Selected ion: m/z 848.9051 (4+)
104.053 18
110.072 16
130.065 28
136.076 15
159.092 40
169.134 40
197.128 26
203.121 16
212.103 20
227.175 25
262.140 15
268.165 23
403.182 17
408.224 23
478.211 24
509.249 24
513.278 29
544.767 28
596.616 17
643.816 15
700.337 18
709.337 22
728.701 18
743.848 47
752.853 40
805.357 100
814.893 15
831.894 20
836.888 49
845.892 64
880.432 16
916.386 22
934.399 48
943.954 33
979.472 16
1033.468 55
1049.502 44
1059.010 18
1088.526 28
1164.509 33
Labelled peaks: 104.053 [immonium M], 110.072 [immonium H], 136.076 [immonium Y], 159.092 [immonium W], 169.134 [PV-CO internal], 197.128 [PV internal], 262.140 [y2], 268.165 [PVA internal], 403.182 [y7^2+], 478.211 [y4], 509.249 [b8^2+], 513.278 [b4], 544.767 [b9^2+], 596.616 [b15^3+], 643.816 [b11^2+], 700.337 [b12-H2O^2+], 709.337 [b12^2+], 743.848 [b13-H2O^2+], 752.853 [b13^2+], 805.357 [y7], 836.888 [b14-H2O^2+], 845.892 [b14^2+], 880.432 [b7], 916.386 [y8-H2O], 934.399 [y8], 943.954 [b16^2+], 979.472 [b17^2+], 1033.468 [y9], 1049.502 [b19-H2O^2+], 1088.526 [b9], 1164.509 [y10]
Sequence: RLQDYGFHAPTMSWPVAGTLMVEPTESEDK - 0.99
Modifications: none
Elemental formula: C150H226N38O48S2
Monoisotopic mass: 3391.5853 Da
Mass error: +1.8 ppm
Matched intensity: 84%
Bond coverage: 17 of 29
Protein's organism: Homo sapiens

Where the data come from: Material from Homo sapiens was analysed. Conditions of this sample: method: Q Exactive, LC-MS/MS. Protease used: trypsin. Peptides were fragmented with HCD.